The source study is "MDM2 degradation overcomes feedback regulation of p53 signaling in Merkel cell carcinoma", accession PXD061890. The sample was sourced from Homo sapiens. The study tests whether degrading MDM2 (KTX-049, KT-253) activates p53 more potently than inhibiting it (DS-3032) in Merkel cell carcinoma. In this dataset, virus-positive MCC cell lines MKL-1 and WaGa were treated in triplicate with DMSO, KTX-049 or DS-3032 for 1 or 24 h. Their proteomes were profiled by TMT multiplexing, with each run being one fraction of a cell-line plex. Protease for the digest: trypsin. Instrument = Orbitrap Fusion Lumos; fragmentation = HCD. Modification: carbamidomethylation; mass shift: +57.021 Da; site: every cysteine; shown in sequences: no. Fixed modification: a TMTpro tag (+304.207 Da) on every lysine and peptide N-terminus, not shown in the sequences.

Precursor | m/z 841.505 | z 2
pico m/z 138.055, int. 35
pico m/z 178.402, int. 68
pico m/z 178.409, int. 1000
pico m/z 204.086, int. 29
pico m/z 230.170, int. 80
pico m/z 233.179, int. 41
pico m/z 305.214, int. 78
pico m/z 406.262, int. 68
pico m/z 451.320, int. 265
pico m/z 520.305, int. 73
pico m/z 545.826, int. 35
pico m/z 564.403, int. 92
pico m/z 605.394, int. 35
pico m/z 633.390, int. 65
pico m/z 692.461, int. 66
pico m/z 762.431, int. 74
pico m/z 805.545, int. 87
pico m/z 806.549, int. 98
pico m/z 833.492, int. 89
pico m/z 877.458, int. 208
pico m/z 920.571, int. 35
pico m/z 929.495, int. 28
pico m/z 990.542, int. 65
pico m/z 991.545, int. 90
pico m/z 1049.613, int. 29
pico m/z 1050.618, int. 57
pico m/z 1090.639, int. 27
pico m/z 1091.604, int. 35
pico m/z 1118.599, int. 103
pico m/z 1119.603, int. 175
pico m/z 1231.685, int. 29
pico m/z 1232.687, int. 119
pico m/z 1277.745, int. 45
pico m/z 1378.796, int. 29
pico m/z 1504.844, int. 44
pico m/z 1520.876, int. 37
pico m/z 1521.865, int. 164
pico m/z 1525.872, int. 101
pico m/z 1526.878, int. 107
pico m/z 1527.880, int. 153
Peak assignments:
451.320 y1
564.403 y2
692.461 y3
805.545 y4
920.571 y5
1049.613 y6
406.262 b1
520.305 b2
633.390 b3
762.431 b4
877.458 b5
990.542 b6
1118.599 b7
1231.685 b8
605.394 a3
305.214 intact tag
Rank 1: TNIEDLQIK
How sure: very strong
Modifications: only the fixed ones; Elemental formula: C62[13C]14H130N14[15N]4O23; Calculated monoisotopic mass: 1680.9907 Da; Intensity explained: 34%; Backbone bonds with an ion: 8 of 8; Protein: Lysine-specific demethylase RSBN1L (RSBN1L, Q6PCB5); Taxon: Homo sapiens